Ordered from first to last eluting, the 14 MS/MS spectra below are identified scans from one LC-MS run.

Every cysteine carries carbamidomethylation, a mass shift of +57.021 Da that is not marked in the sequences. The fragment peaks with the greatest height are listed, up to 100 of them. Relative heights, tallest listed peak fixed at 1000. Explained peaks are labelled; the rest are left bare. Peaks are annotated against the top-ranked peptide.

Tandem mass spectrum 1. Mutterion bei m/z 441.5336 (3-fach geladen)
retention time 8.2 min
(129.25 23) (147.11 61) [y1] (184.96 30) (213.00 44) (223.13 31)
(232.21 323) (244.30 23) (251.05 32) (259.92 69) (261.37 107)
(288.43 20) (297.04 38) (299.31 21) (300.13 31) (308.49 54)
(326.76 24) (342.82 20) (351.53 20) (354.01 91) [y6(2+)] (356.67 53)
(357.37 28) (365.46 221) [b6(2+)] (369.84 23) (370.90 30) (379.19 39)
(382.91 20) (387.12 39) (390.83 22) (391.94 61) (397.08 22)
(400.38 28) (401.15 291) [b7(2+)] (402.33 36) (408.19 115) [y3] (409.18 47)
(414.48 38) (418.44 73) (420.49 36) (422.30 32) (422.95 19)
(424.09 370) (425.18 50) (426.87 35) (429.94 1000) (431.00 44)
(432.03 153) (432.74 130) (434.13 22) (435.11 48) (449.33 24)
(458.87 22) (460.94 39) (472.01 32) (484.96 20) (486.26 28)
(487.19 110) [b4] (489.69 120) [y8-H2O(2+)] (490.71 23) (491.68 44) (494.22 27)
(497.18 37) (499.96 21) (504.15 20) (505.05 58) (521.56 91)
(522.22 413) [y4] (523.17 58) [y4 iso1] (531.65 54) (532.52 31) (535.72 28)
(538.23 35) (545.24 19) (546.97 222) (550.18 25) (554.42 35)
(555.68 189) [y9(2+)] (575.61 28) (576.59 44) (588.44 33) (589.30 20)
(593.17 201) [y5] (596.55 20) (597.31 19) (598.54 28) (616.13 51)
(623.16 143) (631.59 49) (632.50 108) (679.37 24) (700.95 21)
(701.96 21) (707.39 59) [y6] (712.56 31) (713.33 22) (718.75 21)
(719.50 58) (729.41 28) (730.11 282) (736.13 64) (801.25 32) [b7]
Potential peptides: {"LVNCENANM(+15.99)NK": 0.99}
Species: Trichococcus patagoniensis
Order not fixed by the main ion series: L1-V2, N3-C4, M9-N10

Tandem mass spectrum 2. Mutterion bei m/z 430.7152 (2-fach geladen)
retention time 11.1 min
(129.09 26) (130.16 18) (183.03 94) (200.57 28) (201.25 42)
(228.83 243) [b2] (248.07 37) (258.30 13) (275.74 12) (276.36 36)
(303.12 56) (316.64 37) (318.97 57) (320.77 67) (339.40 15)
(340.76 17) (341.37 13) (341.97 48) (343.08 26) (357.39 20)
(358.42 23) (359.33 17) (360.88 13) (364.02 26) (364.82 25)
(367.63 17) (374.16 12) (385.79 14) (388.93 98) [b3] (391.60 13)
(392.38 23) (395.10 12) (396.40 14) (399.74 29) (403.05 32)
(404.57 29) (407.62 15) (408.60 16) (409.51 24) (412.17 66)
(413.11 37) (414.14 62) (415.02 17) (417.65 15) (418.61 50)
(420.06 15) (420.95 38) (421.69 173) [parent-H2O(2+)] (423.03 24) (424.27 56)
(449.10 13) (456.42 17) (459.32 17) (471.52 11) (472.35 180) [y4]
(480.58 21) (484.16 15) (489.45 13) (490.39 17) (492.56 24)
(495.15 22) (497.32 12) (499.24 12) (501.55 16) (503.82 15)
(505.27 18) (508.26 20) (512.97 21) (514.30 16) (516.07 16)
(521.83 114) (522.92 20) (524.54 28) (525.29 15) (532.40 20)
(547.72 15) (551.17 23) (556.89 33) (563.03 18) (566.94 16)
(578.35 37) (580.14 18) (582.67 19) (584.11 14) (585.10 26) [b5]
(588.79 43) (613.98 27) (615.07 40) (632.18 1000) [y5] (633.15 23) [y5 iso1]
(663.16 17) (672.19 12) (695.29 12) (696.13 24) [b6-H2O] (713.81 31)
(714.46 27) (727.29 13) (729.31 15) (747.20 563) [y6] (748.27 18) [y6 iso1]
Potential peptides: {"IDCPVEK": 0.95}
Species: Trichococcus patagoniensis
Order not fixed by the main ion series: P4-V5, E6-K7

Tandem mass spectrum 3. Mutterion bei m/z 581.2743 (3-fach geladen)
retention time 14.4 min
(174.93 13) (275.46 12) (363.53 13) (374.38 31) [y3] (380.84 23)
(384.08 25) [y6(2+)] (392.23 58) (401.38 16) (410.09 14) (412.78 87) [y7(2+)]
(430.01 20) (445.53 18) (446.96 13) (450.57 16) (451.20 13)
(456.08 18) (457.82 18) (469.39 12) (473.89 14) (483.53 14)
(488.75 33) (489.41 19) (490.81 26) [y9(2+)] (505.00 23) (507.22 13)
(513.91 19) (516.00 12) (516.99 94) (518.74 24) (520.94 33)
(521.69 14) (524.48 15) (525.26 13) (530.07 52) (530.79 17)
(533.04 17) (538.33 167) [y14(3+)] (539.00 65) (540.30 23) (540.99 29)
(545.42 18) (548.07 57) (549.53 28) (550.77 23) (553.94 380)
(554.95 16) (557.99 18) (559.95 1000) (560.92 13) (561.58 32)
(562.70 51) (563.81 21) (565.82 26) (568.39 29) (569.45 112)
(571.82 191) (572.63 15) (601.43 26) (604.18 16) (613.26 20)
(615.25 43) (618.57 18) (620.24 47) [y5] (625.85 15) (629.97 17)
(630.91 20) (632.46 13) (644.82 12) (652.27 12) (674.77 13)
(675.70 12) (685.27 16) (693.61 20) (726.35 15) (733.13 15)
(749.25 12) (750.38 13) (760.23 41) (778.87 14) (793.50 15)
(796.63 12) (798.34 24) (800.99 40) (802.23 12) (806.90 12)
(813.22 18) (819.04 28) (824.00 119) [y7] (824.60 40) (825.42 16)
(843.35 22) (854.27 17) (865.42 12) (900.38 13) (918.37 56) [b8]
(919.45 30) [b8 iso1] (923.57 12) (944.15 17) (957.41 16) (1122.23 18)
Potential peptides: {"ELRDM(+15.99)TGVGM(+15.99)MDAKR": 0.85}
Species: Trichococcus patagoniensis
Order not fixed by the main ion series: L2-T6, G7-V8, M11-D12, A13-R15

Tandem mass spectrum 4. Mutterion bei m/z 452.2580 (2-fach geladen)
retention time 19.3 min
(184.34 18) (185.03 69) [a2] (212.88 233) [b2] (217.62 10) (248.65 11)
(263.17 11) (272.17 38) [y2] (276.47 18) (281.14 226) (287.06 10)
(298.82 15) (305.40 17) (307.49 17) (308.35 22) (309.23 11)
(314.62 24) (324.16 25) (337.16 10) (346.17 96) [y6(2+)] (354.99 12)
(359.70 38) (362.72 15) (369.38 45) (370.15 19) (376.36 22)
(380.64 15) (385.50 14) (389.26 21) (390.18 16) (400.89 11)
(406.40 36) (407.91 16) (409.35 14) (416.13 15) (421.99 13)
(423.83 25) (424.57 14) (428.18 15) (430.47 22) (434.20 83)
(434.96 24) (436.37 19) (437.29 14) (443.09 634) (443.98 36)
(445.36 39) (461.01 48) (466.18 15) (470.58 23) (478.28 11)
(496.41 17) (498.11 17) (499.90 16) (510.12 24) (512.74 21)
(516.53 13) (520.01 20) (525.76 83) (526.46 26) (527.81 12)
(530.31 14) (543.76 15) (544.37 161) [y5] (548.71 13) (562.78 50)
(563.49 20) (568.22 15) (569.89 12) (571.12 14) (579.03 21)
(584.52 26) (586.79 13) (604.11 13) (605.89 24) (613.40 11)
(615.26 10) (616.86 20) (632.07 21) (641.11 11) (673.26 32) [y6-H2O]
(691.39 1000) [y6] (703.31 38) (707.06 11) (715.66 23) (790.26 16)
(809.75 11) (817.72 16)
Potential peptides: {"IVFTGNPR": 0.98}
Species: Trichococcus patagoniensis
Order not fixed by the main ion series: I1-V2, T4-N6, P7-R8

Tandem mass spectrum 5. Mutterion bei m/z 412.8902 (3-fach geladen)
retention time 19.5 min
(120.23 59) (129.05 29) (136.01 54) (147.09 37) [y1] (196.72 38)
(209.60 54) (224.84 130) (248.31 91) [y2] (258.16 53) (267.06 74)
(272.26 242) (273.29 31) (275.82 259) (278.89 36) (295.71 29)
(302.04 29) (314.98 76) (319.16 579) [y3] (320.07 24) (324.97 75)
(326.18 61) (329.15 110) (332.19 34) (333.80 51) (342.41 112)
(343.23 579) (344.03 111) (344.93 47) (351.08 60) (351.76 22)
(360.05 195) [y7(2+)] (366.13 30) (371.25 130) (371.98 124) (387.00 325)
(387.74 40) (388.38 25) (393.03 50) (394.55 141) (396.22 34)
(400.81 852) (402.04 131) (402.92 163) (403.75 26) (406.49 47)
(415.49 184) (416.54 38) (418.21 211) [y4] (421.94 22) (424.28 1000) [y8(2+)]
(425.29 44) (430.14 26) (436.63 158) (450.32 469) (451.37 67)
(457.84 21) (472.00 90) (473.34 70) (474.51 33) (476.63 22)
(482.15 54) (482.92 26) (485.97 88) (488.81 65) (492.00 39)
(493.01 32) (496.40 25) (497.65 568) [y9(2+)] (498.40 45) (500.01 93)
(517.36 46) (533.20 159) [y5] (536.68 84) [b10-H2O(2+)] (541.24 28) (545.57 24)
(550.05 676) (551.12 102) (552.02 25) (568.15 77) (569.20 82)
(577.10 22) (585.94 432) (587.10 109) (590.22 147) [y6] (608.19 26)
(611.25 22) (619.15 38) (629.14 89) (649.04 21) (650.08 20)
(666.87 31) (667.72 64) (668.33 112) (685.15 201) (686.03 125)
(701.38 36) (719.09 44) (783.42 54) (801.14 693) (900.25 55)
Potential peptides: {"ELFKEGDVATK": 0.99}
Species: Trichococcus patagoniensis
Order not fixed by the main ion series: E1-L2

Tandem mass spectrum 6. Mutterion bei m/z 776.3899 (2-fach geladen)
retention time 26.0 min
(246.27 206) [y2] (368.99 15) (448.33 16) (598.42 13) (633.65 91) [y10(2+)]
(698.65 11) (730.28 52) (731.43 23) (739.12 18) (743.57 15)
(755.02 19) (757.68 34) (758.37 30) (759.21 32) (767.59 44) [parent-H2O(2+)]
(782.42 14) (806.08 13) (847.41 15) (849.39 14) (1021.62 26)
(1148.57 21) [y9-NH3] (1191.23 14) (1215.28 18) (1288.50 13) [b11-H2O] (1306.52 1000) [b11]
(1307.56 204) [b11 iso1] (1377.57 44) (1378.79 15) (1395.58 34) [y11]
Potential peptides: {"VGETEFICRVDAR": 0.90}
Species: Trichococcus patagoniensis
Order not fixed by the main ion series: V1-G2, T4-D11, A12-R13

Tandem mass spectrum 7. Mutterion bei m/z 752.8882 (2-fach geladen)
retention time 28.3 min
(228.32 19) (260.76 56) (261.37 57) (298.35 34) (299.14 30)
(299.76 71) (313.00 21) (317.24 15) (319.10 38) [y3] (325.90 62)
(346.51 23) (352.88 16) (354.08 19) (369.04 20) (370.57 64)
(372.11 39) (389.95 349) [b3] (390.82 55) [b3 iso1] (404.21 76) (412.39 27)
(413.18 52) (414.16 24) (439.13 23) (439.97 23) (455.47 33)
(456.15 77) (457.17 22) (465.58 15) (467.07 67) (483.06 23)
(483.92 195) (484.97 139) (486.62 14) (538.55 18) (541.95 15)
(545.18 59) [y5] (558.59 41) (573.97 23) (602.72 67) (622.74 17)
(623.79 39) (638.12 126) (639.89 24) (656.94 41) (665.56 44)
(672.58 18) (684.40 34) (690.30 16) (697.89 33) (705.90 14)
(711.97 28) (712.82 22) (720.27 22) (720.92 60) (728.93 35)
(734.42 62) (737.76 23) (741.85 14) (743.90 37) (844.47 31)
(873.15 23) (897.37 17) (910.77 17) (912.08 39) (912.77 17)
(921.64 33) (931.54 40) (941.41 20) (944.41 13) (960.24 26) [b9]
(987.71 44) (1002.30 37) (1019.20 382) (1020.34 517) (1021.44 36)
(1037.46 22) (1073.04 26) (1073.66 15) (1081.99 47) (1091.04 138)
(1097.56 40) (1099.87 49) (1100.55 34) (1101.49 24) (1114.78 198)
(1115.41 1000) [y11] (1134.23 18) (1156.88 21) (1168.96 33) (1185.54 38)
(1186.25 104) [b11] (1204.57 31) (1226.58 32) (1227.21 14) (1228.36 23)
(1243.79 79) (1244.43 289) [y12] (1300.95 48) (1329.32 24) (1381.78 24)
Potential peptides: {"M(+15.99)IEPSSGEILIDGK": 0.98}
Species: Trichococcus patagoniensis
Order not fixed by the main ion series: M1-I2, P4-I9, D12-K14

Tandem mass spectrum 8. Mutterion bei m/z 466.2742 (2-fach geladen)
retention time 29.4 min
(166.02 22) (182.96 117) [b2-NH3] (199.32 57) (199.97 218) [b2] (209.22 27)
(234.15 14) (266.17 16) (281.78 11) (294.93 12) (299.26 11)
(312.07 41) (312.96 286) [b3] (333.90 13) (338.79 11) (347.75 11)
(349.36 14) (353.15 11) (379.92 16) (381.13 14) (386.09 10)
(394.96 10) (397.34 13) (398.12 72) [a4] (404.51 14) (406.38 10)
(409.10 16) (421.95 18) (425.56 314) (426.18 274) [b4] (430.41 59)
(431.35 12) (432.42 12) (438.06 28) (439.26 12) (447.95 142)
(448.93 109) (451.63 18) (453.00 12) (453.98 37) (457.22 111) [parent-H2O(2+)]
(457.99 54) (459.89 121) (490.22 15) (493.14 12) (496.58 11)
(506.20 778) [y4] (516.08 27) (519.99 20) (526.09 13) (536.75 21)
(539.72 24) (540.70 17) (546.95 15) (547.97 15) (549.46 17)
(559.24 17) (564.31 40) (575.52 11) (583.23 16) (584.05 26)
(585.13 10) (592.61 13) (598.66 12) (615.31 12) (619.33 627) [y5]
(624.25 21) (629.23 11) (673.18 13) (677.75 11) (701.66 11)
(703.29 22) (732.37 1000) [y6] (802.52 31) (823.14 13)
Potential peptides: {"AQIIPFSR": 0.99}
Species: Trichococcus patagoniensis
Order not fixed by the main ion series: A1-Q2, P5-R8

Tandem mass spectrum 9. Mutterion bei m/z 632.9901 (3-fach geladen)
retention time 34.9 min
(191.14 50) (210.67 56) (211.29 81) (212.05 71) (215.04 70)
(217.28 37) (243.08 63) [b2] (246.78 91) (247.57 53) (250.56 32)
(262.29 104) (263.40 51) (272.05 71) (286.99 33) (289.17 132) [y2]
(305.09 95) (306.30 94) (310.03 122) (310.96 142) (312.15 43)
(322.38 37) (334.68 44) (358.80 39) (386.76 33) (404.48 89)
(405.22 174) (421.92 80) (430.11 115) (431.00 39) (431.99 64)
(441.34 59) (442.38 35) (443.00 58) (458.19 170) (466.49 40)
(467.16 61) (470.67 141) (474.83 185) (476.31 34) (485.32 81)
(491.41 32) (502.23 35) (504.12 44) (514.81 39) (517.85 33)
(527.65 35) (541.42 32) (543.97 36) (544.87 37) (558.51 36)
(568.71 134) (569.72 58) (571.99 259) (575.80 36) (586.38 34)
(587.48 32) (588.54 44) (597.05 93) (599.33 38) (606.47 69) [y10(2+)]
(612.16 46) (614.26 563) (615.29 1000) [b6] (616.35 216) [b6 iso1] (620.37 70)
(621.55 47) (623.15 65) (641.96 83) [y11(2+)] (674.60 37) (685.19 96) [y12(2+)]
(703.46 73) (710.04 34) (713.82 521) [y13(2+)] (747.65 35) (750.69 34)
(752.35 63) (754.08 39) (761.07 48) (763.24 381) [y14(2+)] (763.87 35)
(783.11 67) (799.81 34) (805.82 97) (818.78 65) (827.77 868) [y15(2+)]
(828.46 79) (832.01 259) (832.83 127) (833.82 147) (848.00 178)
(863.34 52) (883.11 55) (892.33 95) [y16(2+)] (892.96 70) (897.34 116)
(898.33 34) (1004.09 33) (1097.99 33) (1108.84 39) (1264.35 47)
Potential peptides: {"IEEVGSANFFGITKDNR": 0.99}
Species: Trichococcus patagoniensis
Order not fixed by the main ion series: N8-D15, N16-R17

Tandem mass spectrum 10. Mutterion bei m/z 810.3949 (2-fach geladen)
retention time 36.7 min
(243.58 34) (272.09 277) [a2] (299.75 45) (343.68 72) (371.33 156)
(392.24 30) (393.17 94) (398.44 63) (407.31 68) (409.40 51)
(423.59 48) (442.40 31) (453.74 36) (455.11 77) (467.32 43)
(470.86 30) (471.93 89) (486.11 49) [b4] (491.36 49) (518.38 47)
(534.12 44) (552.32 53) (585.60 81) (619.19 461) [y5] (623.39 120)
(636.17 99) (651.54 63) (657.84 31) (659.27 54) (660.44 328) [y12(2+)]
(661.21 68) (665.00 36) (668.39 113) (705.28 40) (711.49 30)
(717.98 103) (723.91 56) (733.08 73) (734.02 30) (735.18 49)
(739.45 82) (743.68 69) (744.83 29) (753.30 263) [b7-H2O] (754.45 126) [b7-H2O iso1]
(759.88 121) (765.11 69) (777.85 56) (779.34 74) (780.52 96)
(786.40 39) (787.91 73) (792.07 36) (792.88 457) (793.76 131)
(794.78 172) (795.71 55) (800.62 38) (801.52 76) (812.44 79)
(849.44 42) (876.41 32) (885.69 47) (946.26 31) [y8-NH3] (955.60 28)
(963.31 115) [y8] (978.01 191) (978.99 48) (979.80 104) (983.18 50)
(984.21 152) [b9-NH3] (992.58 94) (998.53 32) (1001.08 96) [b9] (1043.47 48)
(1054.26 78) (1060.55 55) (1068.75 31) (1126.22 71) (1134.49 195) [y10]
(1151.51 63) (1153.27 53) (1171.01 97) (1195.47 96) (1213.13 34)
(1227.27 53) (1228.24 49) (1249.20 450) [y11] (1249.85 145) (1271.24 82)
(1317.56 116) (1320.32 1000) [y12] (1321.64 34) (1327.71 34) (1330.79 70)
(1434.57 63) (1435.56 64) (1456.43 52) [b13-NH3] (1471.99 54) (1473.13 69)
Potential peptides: {"WIADGNNMVTELEK": 0.99}
Species: Trichococcus patagoniensis
Order not fixed by the main ion series: W1-I2, G5-N6, N7-V9, T10-K14

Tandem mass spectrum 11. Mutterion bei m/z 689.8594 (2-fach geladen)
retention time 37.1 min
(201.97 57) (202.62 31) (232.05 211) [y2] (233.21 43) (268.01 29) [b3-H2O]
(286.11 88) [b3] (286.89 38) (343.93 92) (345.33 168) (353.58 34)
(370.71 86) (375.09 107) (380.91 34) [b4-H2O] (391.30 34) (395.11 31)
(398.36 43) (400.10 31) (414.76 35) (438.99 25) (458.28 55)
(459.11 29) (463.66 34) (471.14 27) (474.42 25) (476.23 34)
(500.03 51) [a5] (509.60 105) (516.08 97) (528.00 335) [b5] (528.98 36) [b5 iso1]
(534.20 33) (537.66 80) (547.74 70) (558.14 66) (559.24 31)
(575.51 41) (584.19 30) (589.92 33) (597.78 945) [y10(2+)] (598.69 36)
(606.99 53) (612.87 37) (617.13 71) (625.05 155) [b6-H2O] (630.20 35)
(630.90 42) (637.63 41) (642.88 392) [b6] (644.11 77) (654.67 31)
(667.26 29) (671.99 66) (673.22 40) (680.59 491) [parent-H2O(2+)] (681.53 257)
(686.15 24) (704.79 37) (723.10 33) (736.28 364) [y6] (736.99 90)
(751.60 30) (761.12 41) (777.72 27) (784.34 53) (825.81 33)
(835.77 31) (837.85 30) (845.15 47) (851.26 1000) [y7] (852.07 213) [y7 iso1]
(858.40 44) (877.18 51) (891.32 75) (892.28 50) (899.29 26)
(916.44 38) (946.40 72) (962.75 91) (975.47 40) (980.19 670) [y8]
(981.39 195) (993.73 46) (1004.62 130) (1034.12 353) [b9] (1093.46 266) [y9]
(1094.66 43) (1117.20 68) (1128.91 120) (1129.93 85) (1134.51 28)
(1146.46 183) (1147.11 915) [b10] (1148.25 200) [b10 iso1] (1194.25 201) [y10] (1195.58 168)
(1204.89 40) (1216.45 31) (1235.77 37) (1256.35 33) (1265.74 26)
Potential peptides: {"AITLEDPYMIGR": 0.99}
Species: Trichococcus patagoniensis
Order not fixed by the main ion series: A1-I2, P7-M9, G11-R12

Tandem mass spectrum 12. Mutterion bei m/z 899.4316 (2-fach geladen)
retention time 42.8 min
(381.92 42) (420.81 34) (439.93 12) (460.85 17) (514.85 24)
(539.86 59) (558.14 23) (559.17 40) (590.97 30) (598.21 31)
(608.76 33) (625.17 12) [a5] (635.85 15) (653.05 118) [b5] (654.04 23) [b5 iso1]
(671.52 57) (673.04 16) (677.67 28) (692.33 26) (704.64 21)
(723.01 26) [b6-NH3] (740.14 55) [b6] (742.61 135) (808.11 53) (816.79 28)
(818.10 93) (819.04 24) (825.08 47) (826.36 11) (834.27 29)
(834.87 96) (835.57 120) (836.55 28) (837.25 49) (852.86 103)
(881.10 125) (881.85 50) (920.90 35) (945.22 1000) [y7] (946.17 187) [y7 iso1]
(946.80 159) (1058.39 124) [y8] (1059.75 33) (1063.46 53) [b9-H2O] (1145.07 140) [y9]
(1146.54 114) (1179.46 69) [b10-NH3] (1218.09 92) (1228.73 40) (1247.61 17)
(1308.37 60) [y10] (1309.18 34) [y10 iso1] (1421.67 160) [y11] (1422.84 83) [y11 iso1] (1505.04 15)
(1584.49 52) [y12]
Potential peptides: {"VNYLYSIPMDYYEK": 0.90}
Species: Trichococcus patagoniensis
Order not fixed by the main ion series: V1-N2, P8-K14

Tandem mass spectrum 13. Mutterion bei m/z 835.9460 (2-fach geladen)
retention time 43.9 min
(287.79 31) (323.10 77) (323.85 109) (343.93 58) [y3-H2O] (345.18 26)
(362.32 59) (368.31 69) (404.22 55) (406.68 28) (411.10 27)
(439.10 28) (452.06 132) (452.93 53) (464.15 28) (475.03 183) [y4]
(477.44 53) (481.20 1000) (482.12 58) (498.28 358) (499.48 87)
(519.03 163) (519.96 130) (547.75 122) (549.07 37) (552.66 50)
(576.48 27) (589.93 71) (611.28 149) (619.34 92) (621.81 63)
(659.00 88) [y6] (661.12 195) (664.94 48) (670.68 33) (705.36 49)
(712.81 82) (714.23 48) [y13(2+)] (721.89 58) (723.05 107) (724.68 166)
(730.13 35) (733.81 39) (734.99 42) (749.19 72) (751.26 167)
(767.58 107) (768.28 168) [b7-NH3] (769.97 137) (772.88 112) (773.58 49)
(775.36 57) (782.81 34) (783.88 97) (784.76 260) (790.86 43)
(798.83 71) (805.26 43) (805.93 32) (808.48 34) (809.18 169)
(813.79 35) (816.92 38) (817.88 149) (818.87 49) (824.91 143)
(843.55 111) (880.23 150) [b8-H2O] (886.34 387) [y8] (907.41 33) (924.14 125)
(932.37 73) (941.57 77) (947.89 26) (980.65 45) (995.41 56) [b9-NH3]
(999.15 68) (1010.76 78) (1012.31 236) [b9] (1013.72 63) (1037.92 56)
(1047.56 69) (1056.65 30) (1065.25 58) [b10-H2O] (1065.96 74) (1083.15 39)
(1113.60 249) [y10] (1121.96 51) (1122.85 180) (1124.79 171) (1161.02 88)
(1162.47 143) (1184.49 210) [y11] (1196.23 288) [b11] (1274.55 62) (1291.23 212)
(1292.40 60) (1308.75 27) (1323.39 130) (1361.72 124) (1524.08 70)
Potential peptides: {"ENNEANILNAIISQK": 0.99}
Species: Trichococcus patagoniensis
Order not fixed by the main ion series: E1-N2, N3-E4, N6-I7, L8-N9, A10-I11, I12-K15

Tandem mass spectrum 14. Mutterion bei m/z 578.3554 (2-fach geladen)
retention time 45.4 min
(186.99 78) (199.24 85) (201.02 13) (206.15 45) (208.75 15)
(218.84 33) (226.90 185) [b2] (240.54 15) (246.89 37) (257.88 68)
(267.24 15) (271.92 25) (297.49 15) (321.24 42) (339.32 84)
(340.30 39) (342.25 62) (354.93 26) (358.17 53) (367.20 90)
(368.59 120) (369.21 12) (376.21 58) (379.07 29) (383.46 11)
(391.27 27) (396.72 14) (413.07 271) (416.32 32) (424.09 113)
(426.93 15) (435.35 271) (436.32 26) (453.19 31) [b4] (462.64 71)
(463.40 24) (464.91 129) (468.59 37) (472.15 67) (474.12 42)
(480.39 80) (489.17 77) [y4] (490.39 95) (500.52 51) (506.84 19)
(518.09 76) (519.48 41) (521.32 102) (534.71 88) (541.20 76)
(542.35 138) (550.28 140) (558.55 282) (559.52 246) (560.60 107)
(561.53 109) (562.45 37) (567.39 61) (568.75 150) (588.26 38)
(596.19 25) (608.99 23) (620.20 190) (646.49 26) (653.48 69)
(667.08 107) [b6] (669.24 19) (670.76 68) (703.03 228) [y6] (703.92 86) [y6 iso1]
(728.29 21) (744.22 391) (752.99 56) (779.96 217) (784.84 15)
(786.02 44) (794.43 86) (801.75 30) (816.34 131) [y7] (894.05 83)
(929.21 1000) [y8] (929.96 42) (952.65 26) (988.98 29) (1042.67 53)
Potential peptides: {"LILIDVLNDK": 0.99}
Species: Trichococcus patagoniensis
Order not fixed by the main ion series: D5-V6, L7-K10

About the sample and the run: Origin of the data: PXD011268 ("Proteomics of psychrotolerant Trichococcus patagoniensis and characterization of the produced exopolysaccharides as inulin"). The origin of the sample is Trichococcus patagoniensis. The sample: strain: DSM 18806T; material: cells; treatment: growth at 0 °C; extract: French press lysate, in-gel tryptic digest; fraction: gel slice c. Cleaved with trypsin. Acquisition details: instrument LTQ Orbitrap, fragmentation CID. Expect fragment mass errors of up to 0.5 m/z.